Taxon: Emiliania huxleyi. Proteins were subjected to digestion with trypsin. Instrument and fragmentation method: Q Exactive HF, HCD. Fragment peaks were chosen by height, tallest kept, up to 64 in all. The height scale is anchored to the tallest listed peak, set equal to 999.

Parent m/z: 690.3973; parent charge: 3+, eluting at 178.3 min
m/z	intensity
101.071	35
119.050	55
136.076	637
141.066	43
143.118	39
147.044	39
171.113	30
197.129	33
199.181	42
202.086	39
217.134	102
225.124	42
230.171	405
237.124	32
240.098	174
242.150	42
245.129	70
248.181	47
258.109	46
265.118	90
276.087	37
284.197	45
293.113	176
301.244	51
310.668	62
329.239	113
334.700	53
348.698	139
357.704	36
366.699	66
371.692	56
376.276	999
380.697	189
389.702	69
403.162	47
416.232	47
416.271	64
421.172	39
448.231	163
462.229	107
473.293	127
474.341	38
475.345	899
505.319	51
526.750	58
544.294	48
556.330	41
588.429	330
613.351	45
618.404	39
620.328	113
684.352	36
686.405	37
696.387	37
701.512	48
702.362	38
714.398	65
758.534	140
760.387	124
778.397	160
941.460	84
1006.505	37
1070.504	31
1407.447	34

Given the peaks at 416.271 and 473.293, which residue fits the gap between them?
For a gap of 57.022, the match is glycine (G), with residue mass 57.021.

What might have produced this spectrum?
#1 [TMT6plex]-VSGM[Oxidation]GTYEQLGLIVK[TMT6plex], 0.99

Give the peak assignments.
[(376.276, "y1"), (475.345, "y2"), (588.429, "y3"), (701.512, "y4"), (758.534, "y5"), (329.239, "b1"), (416.271, "b2"), (473.293, "b3"), (620.328, "b4"), (778.397, "b6"), (941.460, "b7"), (1070.504, "b8"), (556.330, "b4-CH4SO"), (613.351, "b5-CH4SO"), (714.398, "b6-CH4SO"), (760.387, "b6-H2O"), (1006.505, "b8-CH4SO"), (301.244, "a1"), (143.118, "LG-CO internal"), (171.113, "LG internal"), (237.124, "TY-CO internal"), (240.098, "EQ-H2O internal"), (242.150, "QL internal"), (258.109, "EQ internal"), (265.118, "TY internal"), (284.197, "LGL internal"), (293.113, "YE internal"), (403.162, "YEQ-H2O internal"), (421.172, "YEQ internal"), (101.071, "Imm-Q"), (136.076, "Imm-Y"), (230.171, "cleaved tag")]

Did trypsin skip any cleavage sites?
No, none.

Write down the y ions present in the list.
y1, y2, y3, y4 and y5.

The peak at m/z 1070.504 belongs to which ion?
m/z 1070.504 corresponds to b8, i.e. the first 8 residues (VSGMGTYE), charge 1+.